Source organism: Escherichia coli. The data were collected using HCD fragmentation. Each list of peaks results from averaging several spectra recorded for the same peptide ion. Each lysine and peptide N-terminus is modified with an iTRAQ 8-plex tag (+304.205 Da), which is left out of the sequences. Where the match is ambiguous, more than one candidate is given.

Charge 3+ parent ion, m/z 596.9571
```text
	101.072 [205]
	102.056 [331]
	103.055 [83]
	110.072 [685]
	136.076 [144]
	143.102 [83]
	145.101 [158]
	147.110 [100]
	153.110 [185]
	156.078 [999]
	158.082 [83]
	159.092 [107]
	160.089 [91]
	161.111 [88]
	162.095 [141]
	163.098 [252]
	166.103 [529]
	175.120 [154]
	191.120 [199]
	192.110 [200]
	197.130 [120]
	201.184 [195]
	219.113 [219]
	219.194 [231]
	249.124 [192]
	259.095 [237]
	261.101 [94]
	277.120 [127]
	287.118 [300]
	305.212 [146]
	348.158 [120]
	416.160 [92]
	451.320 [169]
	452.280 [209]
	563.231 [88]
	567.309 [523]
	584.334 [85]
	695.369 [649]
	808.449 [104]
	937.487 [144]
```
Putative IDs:
  FDQIEFAAFEMH (confidence 0.99)
PTMs: only the fixed ones
Formula: C76[13C]7H117N18[15N]O23S
Share of listed intensity explained: 60%
Cleavages seen: 9 of 11
Species: Escherichia coli
Assignments:
- y1, 156.078
- y2, 287.118
- y3, 416.160
- y4, 563.231
- b1, 452.280
- b2, 567.309
- b3, 695.369
- b4, 808.449
- b5, 937.487
- int. FA-CO, 191.120
- int. FA, 219.113
- int. EF-CO, 249.124
- int. EF, 277.120
- int. EFA, 348.158
- Q immonium, 101.072
- E immonium, 102.056
- H immonium, 110.072
- whole tag, 305.212